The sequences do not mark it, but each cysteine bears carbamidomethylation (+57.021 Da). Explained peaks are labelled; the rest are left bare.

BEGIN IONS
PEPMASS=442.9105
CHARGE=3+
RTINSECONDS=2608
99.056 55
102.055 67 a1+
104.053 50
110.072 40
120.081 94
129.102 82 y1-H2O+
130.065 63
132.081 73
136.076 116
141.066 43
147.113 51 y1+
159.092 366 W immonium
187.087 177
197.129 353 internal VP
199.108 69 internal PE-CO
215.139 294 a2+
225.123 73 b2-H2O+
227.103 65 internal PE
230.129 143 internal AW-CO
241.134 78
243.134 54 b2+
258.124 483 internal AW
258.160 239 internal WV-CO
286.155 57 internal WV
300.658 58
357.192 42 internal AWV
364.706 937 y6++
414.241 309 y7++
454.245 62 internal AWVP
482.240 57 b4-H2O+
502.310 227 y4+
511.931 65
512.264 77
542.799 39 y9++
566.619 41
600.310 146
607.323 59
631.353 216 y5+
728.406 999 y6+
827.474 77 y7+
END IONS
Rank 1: ELAWVPEAQRK
Confidence: secure
Modified residues: none | Elemental formula: C60H95N17O17 | Theoretical neutral mass: 1325.7092 Da | Precursor mass error: +0.4 ppm | Bond coverage: 6 of 10 | Protein match: Zinc finger protein neuro-d4 (DPF1, Q92782) | Residues: 247-257 | Neutral mass: 1325.710 Da

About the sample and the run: The sample analysed here came from Homo sapiens. Conditions of this sample: strain: U2OS; treatment: hydroxyurea; time: 24 h; extract: His10-SUMO-2 conjugate purification (denaturing). Protease for the digest: trypsin. Fragmentation | HCD.